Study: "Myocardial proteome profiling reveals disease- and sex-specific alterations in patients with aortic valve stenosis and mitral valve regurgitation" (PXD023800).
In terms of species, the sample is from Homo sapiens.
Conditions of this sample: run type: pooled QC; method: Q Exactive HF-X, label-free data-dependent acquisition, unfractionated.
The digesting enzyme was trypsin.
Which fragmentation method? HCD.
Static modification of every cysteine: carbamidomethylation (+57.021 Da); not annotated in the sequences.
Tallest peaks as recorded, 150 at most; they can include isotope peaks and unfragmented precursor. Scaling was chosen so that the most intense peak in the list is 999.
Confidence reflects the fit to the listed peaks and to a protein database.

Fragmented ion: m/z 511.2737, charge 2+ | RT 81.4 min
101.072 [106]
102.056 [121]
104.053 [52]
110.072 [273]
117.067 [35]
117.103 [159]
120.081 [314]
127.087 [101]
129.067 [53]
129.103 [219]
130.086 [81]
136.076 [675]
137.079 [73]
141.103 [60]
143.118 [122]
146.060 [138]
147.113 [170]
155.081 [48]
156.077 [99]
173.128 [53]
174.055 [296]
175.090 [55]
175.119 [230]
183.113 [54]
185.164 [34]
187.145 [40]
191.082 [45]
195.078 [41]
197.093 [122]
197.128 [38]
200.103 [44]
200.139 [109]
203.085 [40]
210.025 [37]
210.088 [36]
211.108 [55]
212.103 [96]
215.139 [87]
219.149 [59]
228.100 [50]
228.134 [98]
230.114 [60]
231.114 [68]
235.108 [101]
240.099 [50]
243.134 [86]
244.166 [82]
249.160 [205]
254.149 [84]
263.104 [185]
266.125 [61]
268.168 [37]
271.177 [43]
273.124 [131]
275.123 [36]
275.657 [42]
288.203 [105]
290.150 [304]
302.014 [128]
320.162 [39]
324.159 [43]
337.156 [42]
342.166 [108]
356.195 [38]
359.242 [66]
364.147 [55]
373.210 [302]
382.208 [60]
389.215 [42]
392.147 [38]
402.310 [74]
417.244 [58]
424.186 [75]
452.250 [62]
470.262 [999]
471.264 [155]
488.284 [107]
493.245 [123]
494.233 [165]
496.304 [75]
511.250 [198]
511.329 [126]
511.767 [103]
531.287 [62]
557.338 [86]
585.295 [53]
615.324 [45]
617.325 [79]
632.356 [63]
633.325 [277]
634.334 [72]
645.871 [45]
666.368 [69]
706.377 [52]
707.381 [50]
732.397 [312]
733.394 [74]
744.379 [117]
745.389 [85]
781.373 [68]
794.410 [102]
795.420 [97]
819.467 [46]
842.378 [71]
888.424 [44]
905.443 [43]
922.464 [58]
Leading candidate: VW(+3.99)VYPPEK
Match confidence: probable, 90%
Modifications: oxidation to kynurenine on W2
Chemical formula: C50H72N10O13
Calculated mass: 1020.5280 Da
Share of listed intensity explained: 35%
Bond coverage: 6 of 7
Source protein: Hemopexin (HPX, P02790)
Organism: Homo sapiens
Measured neutral mass: 1020.533 Da
Labelled peaks: 470.26 is y4 | 136.08 is Imm-Y | 732.40 is y6 | 290.15 is b2 | 373.21 is y3 | 633.33 is y5 | 129.10 is y1-H2O | 147.11 is y1 | 471.26 is y4 13C | 102.06 is Imm-E | 130.09 is y1-NH3 | 733.39 is y6 13C | 137.08 is Imm-Y 13C | 634.33 is y5 13C | 452.25 is y4-H2O | 922.46 is y7 | 615.32 is y5-H2O | 905.44 is y7-NH3 | 389.22 is b3